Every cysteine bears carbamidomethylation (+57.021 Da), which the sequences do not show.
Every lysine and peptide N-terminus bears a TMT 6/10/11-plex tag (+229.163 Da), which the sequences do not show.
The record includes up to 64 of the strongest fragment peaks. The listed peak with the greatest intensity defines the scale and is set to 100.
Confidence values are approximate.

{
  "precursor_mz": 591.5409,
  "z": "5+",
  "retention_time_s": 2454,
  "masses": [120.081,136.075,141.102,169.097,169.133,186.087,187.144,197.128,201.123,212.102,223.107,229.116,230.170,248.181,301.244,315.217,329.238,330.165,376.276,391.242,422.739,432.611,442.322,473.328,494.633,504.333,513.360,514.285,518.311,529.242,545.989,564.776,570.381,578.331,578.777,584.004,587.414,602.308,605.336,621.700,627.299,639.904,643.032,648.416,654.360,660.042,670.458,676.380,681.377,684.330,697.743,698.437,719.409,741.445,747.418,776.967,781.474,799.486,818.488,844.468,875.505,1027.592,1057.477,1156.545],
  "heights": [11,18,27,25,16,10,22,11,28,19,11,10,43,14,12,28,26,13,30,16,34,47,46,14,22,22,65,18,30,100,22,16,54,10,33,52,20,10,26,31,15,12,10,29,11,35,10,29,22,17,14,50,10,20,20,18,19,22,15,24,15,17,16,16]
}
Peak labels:
186.087,int GQ
201.123,int LD-28
229.116,int LD
230.170,whole tag
301.244,a1
315.217,y3^2
329.238,b1
330.165,int TLD
376.276,y1
432.611,y7^3
442.322,b2
473.328,y2
494.633,y9^3
513.360,b3
518.311,y10^3
570.381,b4
605.336,y12^3
639.904,y7-17^2
643.032,y13^3
648.416,y7^2
681.377,y14^3
698.437,b5
741.445,y9^2
776.967,y10^2
781.474,b6-18
799.486,b6
1027.592,b8
Suggested sequence: VLAGQTLDINM[Oxidation]AGEPKPDRPK
Probability correct: 0.99
Elemental formula: C121[13C]12H224N31[15N]3O38S
Theoretical neutral mass: 2952.6675 Da
Protein's organism: Homo sapiens
Precursor neutral mass: 2952.668 Da

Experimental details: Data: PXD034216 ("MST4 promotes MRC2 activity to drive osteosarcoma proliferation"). The origin of the sample is Homo sapiens. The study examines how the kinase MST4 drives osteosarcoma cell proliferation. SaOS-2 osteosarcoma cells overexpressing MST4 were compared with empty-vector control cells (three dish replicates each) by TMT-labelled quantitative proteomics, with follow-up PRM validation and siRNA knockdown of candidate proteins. Cell pellets lysed in SDT buffer, FASP trypsin digestion, TMT 6-plex labelling, high-pH reverse-phase fractionation, nanoLC C18 separation, Orbitrap data-dependent top10 HCD acquisition in positive mode. The sample: strain: SaOS-2; material: osteosarcoma cells; tmt mix: MST4 overexpression and empty vector control, three replicates each. The protease here was trypsin. MS/MS on Orbitrap Fusion, fragmentation by HCD.